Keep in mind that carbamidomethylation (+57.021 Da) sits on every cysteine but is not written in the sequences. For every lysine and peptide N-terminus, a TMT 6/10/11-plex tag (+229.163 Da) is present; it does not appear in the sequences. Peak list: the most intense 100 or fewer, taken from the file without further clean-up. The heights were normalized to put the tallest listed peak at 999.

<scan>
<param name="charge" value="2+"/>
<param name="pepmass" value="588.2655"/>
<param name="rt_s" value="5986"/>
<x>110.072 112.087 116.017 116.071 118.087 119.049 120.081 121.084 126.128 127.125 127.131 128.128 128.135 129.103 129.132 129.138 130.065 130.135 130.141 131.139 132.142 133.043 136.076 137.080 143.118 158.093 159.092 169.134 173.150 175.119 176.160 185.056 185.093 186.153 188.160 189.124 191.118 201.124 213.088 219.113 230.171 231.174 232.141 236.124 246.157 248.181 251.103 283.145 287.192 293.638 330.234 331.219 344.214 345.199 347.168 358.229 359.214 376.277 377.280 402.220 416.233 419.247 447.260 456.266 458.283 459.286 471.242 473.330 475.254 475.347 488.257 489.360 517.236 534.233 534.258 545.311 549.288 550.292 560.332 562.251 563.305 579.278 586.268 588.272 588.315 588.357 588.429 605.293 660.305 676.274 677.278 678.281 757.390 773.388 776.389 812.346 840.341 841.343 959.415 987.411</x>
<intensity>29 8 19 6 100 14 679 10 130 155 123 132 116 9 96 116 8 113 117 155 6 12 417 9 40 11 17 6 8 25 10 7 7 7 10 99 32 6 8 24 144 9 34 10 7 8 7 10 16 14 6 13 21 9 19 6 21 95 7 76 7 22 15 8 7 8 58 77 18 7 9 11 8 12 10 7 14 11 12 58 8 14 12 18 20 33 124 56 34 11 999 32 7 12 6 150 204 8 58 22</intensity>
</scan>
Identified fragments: 118.087 (y1) | 120.081 (immonium F) | 121.084 (immonium F isotope) | 126.128 (tag reporter) | 127.125 (tag reporter) | 127.131 (tag reporter) | 128.128 (tag reporter) | 128.135 (tag reporter) | 129.132 (tag reporter) | 129.138 (tag reporter) | 130.135 (tag reporter) | 130.141 (tag reporter) | 131.139 (tag reporter) | 132.142 (tag reporter isotope) | 133.043 (immonium C(cam)) | 136.076 (immonium Y) | 137.080 (immonium Y isotope) | 189.124 (y2) | 191.118 (int(FA-28)) | 219.113 (int(FA)) | 230.171 (tag ion) | 231.174 (tag ion isotope) | 287.192 (b1) | 402.220 (b2) | 534.258 (a3) | 562.251 (b3) | 677.278 (b4) | 678.281 (b4 isotope) | 812.346 (a5) | 840.341 (b5) | 841.343 (b5 isotope) | 959.415 (a6) | 987.411 (b6)
Leading candidate: GDCDYFAV
ID confidence: very strong
PTMs: only the fixed ones; Molecular formula: C49[13C]4H75N10[15N]O17S; Calculated monoisotopic mass: 1174.5168 Da; Mass error: -0.3 ppm; Bonds covered: 7 of 7; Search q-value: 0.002; Measured neutral mass: 1174.516 Da; Peptide ends: one end was not made by the enzyme

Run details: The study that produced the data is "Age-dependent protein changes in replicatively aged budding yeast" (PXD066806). The sample derives from Saccharomyces cerevisiae. The study asks which nuclear proteins change in abundance in the earliest stages of replicative aging in budding yeast. Nuclei from young daughter cells (about 0-2 generations) and moderately aged mother cells (about 6-7 generations) from mini-chemostat aging devices were compared by TMT proteomics, with 5 biological replicates per group multiplexed together. Recorded for this sample: strain: BY4743 (diploid); material: isolated nuclei. Protease used: trypsin. The experiment used Q Exactive as its mass spectrometer.